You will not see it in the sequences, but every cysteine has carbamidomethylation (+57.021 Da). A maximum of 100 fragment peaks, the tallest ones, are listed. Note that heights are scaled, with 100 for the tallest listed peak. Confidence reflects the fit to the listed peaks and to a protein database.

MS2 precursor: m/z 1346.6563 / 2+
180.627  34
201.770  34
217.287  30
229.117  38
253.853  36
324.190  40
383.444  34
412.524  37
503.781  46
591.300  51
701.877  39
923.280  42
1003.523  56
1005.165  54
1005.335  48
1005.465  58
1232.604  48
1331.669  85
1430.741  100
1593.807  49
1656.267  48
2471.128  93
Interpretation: EVLEALEDEAYVVNDDVVVEDISK
Est. probability: 90%
Modifications: none
Mass error: -1.3 ppm
Explained intensity: 37%
Cleavages seen: 6 of 23
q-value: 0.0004
Protein match: Protein LTV1 (LTV1, P34078)
Protein positions: 171-194
Stretches of unproven order: E1-V2, L3-A10, N14-V19, E20-K24
Marked peaks: 229.117: b(2); 324.190: b(3)-H2O; 591.300: y(5); 1232.604: y(11); 1331.669: y(12); 1430.741: y(13); 1593.807: y(14)

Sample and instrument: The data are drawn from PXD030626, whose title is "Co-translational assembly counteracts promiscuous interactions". Source organism: Saccharomyces cerevisiae. Experimental condition: material: affinity pull-down eluate. For digestion, trypsin was used. Acquisition instrument: Orbitrap Fusion Lumos. Fragment m/z values are singly charged equivalents where a charge could be assigned, and as recorded otherwise.